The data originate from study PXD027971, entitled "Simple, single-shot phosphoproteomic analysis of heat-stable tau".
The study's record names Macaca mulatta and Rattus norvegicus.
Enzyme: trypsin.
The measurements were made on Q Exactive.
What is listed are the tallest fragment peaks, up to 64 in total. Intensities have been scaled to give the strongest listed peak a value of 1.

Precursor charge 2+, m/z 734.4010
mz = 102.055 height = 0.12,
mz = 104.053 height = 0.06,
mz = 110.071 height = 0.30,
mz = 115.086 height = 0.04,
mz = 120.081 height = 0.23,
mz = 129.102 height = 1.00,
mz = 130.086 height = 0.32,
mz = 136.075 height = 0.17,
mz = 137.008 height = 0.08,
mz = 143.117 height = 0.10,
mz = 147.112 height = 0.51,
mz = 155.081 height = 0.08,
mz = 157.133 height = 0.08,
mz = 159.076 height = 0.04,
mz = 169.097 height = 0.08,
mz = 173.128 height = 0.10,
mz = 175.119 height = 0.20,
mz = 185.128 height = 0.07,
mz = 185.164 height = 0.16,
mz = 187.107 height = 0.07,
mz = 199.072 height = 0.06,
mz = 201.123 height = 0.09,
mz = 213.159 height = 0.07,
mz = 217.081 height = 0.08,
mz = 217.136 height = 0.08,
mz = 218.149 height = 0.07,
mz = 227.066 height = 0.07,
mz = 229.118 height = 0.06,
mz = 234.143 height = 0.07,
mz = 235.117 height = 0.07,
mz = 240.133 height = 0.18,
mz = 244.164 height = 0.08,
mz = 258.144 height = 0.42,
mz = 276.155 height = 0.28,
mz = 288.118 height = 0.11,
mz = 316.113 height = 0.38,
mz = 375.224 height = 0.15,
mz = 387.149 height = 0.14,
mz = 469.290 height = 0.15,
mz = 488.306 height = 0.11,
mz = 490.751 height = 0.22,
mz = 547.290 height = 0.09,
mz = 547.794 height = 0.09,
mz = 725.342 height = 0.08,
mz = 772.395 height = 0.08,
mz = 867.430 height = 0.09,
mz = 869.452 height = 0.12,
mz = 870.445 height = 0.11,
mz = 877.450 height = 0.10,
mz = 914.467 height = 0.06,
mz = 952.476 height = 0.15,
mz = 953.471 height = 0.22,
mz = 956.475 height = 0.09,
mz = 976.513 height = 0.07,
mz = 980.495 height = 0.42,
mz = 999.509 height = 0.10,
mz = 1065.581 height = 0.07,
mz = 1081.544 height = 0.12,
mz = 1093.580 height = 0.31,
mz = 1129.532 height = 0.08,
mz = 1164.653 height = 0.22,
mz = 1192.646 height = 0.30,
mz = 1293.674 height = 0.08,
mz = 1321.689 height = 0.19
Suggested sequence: IAQRPGPMELVEK
Est. probability: 99%
Lower-ranked matches: n/a
Modifications: none
Chemical formula: C64H110N18O19S
Theoretical neutral mass: 1466.7915 Da
Precursor mass error: -2.8 ppm
Backbone bonds with an ion: 6 of 12
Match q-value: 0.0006
Precursor neutral mass: 1466.787 Da
Residues whose order the peaks leave open: I1-A2, Q3-R4, P5-E9
Explained peaks:
y1-H2O	129.10
y1	147.11
b9	980.50
y2-H2O	258.14
y1-NH3	130.09
b10	1093.58
b11	1192.65
y2	276.16
a11	1164.65
b9++	490.75
b12	1321.69
b4	469.29
y3	375.22
imm E	102.06
y4	488.31
y9	999.51
b10++ M+1	547.79
b10++	547.29
a2	157.13
b2	185.13
a10	1065.58
imm M	104.05